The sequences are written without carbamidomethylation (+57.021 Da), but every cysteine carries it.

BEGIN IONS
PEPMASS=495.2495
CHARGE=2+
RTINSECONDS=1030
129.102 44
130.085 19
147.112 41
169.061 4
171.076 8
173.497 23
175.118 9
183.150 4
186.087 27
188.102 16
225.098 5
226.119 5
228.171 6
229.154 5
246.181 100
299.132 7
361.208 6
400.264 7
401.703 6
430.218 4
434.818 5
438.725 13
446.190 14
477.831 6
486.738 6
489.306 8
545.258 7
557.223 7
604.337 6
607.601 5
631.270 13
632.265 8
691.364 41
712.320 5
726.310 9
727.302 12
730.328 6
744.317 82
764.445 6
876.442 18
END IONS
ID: [Acetyl]-AGQSDKDVK
Posterior probability: 0.99
Competing matches: none close
Modifications: acetylation on the N-terminus; Formula: C40H68N12O17; Theoretical neutral mass: 988.4825 Da; Mass error: +1.9 ppm; Matched intensity: 78%; Bonds covered: 8 of 8; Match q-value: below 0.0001; Organism: Mus musculus; Observed mass: 988.484 Da; Order not fixed by the main ion series: none
Annotation:
y1-H2O	129.102
y1-NH3	130.085
y1	147.112
b2	171.076
int. GQ	186.087
y2-H2O	228.171
y2-NH3	229.154
y2	246.181
b3	299.132
y3	361.208
y7-NH3(2+)	401.703
y8-NH3(2+)	430.218
y8(2+)	438.725
int. SDKD	446.190
precursor-NH3(2+)	486.738
y4	489.306
y5	604.337
y6	691.364
b7-H2O	726.310
b7-NH3	727.302
b7	744.317
y8	876.442

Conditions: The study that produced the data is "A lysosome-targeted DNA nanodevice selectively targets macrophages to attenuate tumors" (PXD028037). Biological source: Mus musculus. The study asks why tumor-associated macrophages cross-present antigens poorly, linking this to hyperactive lysosomal cysteine protease activity, and tests a lysosome-targeted DNA nanodevice (E64-DNA) that inhibits these proteases in mouse tumor models. Proteomics compared whole-cell lysates of M1 and M2 bone marrow-derived macrophages and sorted M1-like and M2-like tumor-associated macrophages. Digest: trypsin. Tandem mass spectra were obtained on Orbitrap Fusion Lumos by means of HCD fragmentation.